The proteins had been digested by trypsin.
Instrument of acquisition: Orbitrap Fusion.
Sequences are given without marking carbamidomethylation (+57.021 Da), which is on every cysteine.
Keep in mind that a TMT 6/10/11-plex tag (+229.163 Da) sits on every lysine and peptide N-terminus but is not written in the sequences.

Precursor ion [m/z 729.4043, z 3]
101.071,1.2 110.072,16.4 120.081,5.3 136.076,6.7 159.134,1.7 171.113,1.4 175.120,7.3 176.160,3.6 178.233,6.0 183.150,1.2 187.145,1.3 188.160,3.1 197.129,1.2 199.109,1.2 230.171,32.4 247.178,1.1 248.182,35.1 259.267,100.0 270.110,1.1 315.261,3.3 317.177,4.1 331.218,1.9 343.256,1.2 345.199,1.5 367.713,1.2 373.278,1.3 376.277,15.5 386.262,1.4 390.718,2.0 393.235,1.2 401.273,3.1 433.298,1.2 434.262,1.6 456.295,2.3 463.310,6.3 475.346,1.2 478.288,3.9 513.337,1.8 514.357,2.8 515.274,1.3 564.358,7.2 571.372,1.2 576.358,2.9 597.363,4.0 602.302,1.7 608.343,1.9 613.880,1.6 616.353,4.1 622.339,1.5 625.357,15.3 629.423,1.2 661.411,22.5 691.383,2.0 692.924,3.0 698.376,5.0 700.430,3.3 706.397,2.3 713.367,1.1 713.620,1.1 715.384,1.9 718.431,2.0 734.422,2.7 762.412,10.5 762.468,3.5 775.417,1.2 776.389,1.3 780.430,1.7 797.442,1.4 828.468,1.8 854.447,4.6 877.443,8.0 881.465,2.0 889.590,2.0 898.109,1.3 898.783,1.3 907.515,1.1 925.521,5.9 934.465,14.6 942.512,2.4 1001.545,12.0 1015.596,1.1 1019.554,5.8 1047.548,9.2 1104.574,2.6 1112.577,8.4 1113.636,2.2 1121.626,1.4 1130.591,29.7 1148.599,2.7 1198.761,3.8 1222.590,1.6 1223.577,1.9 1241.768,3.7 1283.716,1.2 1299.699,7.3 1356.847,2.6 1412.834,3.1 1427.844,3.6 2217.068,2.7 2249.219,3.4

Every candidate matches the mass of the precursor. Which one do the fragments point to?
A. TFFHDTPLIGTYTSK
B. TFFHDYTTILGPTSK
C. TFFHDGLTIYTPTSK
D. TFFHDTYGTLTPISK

Chosen: C (TFFHDGLTIYTPTSK). Matching b and y ions: 9 for A, 10 for B, 13 for C and 7 for D.

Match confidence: near certain, 99%
Peak assignments: immonium H = 110.072, immonium F = 120.081, immonium Y = 136.076, tag ion = 230.171, b1 = 331.218, y1 = 376.277, y2 = 463.310, b2 = 478.288, b7-H2O^2 = 515.274, y3 = 564.358, a3 = 597.363, b9-H2O^2 = 622.339, b3 = 625.357, y4 = 661.411, a4 = 734.422, b4 = 762.412, b5 = 877.443, y6-H2O = 907.515, y6 = 925.521, b6 = 934.465, a7 = 1019.554, b7 = 1047.548, b8-H2O = 1130.591, b8 = 1148.599